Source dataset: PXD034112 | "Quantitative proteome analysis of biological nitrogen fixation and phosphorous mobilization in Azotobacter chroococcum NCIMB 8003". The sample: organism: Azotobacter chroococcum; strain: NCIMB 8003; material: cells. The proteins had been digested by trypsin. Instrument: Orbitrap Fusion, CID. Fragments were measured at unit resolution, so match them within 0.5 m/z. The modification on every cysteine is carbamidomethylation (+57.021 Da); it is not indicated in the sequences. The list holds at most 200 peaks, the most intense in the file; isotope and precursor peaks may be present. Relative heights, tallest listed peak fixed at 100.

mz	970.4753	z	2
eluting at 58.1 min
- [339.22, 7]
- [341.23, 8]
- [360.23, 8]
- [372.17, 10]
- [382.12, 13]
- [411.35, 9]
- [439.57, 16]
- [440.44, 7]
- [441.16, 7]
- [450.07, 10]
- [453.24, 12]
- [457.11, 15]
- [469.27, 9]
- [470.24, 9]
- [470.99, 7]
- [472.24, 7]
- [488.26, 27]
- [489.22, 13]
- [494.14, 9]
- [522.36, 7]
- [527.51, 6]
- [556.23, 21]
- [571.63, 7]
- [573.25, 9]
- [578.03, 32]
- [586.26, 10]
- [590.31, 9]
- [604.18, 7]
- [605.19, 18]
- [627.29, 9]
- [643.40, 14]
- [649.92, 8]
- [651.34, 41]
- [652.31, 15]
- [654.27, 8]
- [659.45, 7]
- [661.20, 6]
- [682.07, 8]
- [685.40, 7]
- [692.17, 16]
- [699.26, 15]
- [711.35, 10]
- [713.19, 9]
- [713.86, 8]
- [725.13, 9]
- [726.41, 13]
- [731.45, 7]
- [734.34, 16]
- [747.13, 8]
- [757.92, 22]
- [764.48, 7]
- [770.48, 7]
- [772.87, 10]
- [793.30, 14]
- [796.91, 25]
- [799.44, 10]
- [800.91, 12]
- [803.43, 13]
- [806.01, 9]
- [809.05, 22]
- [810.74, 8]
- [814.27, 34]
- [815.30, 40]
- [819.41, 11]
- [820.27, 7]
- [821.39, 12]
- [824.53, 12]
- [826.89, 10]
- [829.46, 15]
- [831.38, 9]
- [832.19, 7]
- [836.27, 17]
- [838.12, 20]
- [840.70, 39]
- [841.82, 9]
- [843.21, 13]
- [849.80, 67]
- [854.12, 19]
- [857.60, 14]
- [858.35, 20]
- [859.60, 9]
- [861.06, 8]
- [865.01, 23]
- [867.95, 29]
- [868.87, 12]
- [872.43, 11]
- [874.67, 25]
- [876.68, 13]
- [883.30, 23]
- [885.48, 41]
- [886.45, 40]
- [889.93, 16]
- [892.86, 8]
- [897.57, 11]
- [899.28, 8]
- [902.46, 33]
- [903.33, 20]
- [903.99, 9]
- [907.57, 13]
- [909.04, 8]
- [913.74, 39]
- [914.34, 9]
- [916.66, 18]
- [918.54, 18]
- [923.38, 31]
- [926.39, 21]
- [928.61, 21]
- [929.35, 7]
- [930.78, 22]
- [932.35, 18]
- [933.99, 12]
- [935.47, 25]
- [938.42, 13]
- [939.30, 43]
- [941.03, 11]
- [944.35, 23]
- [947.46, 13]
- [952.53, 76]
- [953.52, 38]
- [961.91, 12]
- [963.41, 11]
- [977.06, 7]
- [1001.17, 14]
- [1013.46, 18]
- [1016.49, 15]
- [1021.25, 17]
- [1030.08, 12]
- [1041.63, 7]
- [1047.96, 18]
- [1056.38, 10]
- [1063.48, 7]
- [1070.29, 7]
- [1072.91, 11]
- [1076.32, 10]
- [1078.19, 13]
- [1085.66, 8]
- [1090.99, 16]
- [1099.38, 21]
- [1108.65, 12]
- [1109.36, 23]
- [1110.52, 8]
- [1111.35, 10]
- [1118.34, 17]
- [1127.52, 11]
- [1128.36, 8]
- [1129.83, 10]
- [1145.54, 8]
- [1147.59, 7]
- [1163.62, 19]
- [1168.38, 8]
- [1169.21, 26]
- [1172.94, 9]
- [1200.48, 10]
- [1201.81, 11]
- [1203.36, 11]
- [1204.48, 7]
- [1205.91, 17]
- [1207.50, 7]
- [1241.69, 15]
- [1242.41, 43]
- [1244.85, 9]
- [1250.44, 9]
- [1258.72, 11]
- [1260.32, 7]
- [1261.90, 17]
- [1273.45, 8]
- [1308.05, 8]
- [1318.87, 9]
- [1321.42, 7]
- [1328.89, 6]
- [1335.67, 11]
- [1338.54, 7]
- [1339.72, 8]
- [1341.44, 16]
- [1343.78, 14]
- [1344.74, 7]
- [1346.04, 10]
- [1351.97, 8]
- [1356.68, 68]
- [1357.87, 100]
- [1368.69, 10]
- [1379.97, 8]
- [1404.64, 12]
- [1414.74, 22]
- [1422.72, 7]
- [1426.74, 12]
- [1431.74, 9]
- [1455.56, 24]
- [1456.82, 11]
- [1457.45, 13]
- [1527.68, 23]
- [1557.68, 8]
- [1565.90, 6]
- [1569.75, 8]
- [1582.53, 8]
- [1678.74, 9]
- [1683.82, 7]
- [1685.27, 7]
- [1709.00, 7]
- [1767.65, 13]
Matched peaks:
m/z 488.26: y(4)+
m/z 651.34: y(5)+
m/z 814.27: y(6)+
m/z 885.48: y(7)+
m/z 1013.46: y(8)+
m/z 1127.52: y(9)+
m/z 1241.69: y(10)+
m/z 1356.68: y(11)+
m/z 1455.56: y(12)+
m/z 1683.82: y(14)+
m/z 372.17: b(4)+
m/z 699.26: b(7)+
m/z 341.23: y(3)-H2O+
m/z 1338.54: y(11)-H2O+
m/z 1339.72: y(11)-NH3+
m/z 556.23: a(6)+
m/z 652.31: y(5)+ M+1
m/z 1128.36: y(9)+ M+1
Candidates:
  AQGDLVDNNQAYYELAR: high, 90%
Formula: C83H126N24O30
Error: +14.9 ppm
Bonds covered: 11 of 16
Neutral mass: 1938.936 Da
Residues whose order the peaks leave open: A1-G3, E14-R17